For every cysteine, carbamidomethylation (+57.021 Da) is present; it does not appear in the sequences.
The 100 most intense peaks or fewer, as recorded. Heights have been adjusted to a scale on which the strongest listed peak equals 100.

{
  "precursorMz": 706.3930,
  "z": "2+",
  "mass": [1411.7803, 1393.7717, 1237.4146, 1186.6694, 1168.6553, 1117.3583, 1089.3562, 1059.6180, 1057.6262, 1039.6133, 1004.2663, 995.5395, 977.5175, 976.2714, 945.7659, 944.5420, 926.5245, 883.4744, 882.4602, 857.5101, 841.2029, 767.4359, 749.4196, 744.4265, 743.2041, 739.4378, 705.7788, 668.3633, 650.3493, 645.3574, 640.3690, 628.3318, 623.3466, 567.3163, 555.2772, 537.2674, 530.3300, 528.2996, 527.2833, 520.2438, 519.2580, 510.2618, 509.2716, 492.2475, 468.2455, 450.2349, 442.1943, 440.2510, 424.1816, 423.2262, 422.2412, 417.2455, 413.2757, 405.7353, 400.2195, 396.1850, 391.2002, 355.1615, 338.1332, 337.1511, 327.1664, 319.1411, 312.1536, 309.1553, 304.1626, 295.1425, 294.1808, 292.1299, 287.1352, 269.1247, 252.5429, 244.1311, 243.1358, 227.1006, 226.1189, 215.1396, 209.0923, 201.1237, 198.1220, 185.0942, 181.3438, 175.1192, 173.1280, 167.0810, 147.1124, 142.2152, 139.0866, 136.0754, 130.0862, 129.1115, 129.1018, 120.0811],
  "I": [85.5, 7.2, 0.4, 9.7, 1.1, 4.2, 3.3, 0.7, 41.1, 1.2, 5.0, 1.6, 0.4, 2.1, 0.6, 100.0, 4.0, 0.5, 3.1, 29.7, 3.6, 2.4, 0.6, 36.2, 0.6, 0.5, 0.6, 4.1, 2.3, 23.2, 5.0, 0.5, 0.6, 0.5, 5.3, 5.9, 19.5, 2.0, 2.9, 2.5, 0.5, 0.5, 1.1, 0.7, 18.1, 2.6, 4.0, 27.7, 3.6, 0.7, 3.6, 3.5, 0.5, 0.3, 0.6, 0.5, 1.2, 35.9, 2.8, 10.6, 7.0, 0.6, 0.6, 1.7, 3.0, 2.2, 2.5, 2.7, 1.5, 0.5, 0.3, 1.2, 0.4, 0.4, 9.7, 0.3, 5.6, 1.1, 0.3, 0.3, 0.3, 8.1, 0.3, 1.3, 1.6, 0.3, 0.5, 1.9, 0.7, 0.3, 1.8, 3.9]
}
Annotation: none made
Suggested sequence: no reliable match

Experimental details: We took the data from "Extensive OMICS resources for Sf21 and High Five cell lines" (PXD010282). Species listed for the study: Spodoptera frugiperda and Trichoplusia ni. Recorded for this sample: strain: High Five; material: cells; extract: tryptic peptides, high pH reversed-phase prefractionated; method: MaxQuant Andromeda peak list, HCD FTMS. The peptides come from proteins digested with trypsin. Note that fragments of known charge are reported as if singly charged.